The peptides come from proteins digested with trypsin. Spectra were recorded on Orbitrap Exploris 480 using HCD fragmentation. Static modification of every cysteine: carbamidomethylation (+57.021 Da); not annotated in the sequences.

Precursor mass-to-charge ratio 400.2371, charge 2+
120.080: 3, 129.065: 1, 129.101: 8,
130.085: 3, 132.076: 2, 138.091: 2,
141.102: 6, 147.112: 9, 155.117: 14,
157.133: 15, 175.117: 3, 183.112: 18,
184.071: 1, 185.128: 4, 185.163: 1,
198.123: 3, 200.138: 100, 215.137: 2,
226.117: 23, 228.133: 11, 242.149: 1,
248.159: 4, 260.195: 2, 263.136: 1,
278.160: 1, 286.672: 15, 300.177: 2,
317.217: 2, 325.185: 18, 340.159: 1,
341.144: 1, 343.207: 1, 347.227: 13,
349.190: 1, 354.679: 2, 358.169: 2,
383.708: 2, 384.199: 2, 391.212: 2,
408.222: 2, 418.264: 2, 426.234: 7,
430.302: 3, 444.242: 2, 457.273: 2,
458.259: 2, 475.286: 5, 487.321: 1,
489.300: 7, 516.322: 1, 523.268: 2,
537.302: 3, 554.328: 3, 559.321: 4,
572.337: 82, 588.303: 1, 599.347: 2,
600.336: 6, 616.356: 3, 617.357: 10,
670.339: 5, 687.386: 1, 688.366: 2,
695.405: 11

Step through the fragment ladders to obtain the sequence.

The precursor has m/z 400.2371 and charge 2+, which gives a neutral mass of 798.460 Da.

y series, read from the C-terminus, starting from water plus a proton (19.018):
y1 147.112: +128.094 = K
y2 248.159: +101.047 = T
y3 347.227: +99.068 = V
y4 475.286: +128.059 = Q
y5 572.337: +97.051 = P
The gap from the last y ion to the whole peptide (MH+) is 227.13, which corresponds to a gap (could be A + R, or L/I + N, or Q + V, in either order)

The b-ion series, read from the N-terminus, with a start of 1.007 (one proton):
b2 228.133: +227.126 = a gap (could be A + R, or L/I + N, or Q + V, in either order)
b3 325.185: +97.052 = P

Sequence with mass gaps: [227.126 Da]PQVTK.

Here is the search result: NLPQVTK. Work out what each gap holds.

227.126 = NL (calculated 227.127)
Calculated mass 798.460 Da; observed 798.460 Da.

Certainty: very high, 98%
Identified fragments: 147.11 y1, 248.16 y2, 347.23 y3, 475.29 y4, 572.34 y5, 286.67 y5^2, 228.13 b2, 325.19 b3, 129.10 y1-H2O, 130.09 y1-NH3, 457.27 y4-H2O, 458.26 y4-NH3, 554.33 y5-H2O, 278.16 y5-NH3^2, 200.14 a2, 198.12 internal-PQ-CO, 226.12 internal-PQ, 426.23 internal-PQVT